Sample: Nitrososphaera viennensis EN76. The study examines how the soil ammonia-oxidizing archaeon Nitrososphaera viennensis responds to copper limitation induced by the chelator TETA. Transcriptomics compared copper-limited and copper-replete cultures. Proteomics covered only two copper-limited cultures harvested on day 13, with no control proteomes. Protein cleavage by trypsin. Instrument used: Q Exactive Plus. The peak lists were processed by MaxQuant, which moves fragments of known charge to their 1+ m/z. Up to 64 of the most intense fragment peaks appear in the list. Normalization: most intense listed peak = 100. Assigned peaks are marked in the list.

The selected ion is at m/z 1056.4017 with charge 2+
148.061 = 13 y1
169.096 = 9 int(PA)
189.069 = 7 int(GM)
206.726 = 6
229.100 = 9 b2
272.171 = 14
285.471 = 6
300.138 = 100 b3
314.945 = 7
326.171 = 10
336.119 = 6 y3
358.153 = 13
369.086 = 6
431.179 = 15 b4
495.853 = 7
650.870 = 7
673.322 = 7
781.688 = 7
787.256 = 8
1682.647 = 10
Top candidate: MPAMPPGGGGMGGGMGGMGGMGME (prob. 0.60) or none of these (prob. 0.40)